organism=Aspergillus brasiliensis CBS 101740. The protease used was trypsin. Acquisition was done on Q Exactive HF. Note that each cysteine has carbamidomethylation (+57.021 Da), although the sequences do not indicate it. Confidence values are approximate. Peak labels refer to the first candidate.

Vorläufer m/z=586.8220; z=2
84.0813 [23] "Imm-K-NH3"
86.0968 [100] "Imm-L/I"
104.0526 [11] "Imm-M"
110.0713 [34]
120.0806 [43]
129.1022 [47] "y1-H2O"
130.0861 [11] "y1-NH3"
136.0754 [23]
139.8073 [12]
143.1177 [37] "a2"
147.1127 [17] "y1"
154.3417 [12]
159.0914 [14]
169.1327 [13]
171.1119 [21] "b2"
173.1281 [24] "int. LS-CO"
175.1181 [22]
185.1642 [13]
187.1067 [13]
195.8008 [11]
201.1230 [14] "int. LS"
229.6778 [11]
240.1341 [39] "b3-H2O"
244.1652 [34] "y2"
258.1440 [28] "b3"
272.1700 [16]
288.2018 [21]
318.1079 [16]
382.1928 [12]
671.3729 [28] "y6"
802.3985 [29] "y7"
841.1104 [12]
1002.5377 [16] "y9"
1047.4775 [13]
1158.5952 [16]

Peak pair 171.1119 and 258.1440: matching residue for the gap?
Taking the difference yields 87.0321, in agreement with serine (S), residue mass 87.0320.

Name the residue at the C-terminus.
K = lysine.

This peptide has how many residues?
11 residues in total.

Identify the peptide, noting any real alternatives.
GLSLMGEIQPK, 99%

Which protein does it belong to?
Pentafunctional AROM polypeptide (ASPBRDRAFT_506980, A0A1L9UP61), residues 1282 to 1292.

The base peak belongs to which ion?
m/z 86.0968 corresponds to Imm-L/I, i.e. the immonium ion of leucine or isoleucine.

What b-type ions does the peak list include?
b2 and b3.